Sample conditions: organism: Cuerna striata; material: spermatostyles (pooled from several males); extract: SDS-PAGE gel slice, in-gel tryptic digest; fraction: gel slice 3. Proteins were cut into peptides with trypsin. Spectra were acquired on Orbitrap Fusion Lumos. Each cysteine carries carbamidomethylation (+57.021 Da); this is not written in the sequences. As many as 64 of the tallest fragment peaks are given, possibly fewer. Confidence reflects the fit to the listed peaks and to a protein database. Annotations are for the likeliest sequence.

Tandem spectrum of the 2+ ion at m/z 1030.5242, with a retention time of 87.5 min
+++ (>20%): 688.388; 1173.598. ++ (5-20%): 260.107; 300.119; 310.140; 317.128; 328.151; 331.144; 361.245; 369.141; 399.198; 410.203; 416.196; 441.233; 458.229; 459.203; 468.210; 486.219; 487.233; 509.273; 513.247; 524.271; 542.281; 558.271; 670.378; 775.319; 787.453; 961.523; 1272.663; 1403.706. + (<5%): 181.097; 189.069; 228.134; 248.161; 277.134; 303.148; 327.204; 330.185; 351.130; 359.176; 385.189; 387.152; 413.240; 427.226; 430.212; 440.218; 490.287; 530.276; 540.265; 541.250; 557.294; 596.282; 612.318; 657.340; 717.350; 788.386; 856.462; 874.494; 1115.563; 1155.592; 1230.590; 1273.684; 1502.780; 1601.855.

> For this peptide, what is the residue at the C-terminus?
K = lysine.

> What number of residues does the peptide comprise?
20 residues in total.

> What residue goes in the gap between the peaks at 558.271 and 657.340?
For a gap of 99.069, the match is valine (V), with residue mass 99.068.

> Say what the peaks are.
189.069 is internal GM, 228.134 is internal QV, 248.161 is y2+, 260.107 is internal MQ, 300.119 is internal PDS, 303.148 is a4+, 310.140 is internal PTE-H2O, 317.128 is internal GMQ, 327.204 is internal QVV, 328.151 is internal PTE, 330.185 is internal VVM, 331.144 is b4+, 359.176 is internal MQV, 361.245 is y3+, 387.152 is internal PDSS, 416.196 is internal GMQV, 441.233 is internal PTEL, 459.203 is b5+, 486.219 is internal PDSSV, 490.287 is y4+, 530.276 is a6+, 540.265 is b6-H2O+, 541.250 is b6-NH3+, 542.281 is internal PTELT, 558.271 is b6+, 657.340 is b7+, 670.378 is y6-H2O+, 688.388 is y6+, 787.453 is y7+, 788.386 is b8+, 874.494 is y8+, 961.523 is y9+, 1155.592 is y11-H2O+, 1173.598 is y11+, 1272.663 is y12+, 1403.706 is y13+, 1502.780 is y14+, 1601.855 is y15+

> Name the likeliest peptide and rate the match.
AAGMQVVMVPDSSVPTELTK
Estimated confidence: firm

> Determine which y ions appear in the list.
y2, y3, y4, y6, y7, y8, y9, y11, y12, y13, y14 and y15.

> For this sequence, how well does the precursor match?
Against the calculated m/z of 1030.5238, the error is +0.4 ppm.

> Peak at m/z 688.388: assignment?
The identity of the m/z 688.388 peak is y6+: the last 6 residues (PTELTK), charge 1+.